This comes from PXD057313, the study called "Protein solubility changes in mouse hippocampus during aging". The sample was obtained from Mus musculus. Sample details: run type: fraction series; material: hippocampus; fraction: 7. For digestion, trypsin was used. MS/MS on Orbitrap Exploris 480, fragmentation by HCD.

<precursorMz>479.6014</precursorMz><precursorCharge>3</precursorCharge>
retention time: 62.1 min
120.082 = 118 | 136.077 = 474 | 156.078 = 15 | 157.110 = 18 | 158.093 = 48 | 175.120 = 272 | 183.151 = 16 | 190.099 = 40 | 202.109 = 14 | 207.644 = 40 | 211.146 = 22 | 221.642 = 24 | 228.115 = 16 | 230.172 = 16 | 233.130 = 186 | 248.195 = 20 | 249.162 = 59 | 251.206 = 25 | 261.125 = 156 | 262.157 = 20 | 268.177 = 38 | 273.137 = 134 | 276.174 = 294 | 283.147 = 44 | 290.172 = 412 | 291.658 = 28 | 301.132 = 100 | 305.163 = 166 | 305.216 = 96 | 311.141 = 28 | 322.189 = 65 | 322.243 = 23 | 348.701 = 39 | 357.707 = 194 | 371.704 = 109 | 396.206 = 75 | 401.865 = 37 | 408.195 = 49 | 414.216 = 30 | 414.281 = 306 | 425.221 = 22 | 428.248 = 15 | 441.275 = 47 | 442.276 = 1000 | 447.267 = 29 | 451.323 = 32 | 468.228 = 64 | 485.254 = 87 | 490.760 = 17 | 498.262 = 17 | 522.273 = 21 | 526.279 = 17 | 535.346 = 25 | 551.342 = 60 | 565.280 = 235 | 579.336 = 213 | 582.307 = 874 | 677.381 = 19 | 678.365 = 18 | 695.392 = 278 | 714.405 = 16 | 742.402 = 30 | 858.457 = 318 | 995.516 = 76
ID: (tmtpro)-HHYIPYFR, probability 99%
Elemental formula: C64[13C]7H98N16[15N]2O14
Share of listed intensity explained: 84%
Cleavages seen: 7 of 7
Residues whose order the peaks leave open: none
Ion assignments: 175.12 (y1), 322.19 (y2), 485.25 (y3), 582.31 (y4), 291.66 (y4(2+)), 695.39 (y5), 858.46 (y6), 995.52 (y7), 498.26 (y7(2+)), 442.28 (b1), 221.64 (b1(2+)), 579.34 (b2), 290.17 (b2(2+)), 742.40 (b3), 371.70 (b3(2+)), 428.25 (b4(2+)), 157.11 (y1-18), 158.09 (y1-17), 305.16 (y2-17), 468.23 (y3-17), 565.28 (y4-17), 283.15 (y4-17(2+)), 678.37 (y5-17), 414.28 (a1), 551.34 (a2), 714.41 (a3), 183.15 (int IP-28), 211.15 (int IP), 233.13 (int PY-28), 261.13 (int PY), 273.14 (int HY-28), 301.13 (int HY), 311.14 (int YF), 408.20 (int PYF), 414.22 (int HYI), 120.08 (immonium F), 136.08 (immonium Y), 305.22 (cleaved tag)